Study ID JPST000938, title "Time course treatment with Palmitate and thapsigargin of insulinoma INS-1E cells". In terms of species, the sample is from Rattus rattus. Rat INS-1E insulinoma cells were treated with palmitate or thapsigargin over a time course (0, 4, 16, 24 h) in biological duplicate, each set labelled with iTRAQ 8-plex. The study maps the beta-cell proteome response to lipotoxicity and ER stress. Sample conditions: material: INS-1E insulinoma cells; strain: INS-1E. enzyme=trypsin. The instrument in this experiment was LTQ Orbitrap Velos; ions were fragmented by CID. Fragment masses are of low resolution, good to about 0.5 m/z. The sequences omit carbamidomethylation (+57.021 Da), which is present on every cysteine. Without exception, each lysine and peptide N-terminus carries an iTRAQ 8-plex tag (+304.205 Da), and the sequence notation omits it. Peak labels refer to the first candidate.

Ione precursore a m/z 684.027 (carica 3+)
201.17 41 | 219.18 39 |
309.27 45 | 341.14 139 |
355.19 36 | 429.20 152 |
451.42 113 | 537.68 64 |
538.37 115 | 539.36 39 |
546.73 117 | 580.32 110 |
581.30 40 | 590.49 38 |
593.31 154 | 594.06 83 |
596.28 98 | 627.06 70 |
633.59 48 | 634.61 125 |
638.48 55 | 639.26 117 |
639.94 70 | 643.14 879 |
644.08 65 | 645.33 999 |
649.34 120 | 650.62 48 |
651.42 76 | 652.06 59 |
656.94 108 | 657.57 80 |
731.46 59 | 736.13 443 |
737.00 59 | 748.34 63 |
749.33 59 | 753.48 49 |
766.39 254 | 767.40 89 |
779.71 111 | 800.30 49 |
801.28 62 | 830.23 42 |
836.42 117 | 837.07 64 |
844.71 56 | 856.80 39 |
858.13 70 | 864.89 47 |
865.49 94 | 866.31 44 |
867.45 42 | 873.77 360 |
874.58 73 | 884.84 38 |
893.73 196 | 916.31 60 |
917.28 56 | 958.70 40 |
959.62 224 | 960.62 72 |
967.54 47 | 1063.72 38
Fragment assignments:
| m/z | ion |
|---|---|
| 580.32 | y5 |
| 581.30 | y5 M+1 |
| 593.31 | b5++ |
| 638.48 | b3 |
| 643.14 | b6++ |
| 649.34 | y9++ |
| 736.13 | b8++ |
| 753.48 | b4 |
| 766.39 | y7 |
| 767.40 | y7 M+1 |
| 779.71 | b9++ |
| 830.23 | y12++ |
| 836.42 | b10++ |
| 865.49 | y8 |
| 866.31 | y8 M+1 |
| 893.73 | b11++ |
Likeliest peptide: SFVDKVGESNNM(ox)V - very high, 99%
Elemental formula: C74[13C]14H144N22[15N]2O29S
Calculated monoisotopic mass: 2049.0662 Da
Matched intensity: 37%
Bonds covered: 9 of 12
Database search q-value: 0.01
Protein: Golgi transport 1B (Golt1b, B0BNB0)
Position in protein: 126-138
Neutral mass: 2049.059 Da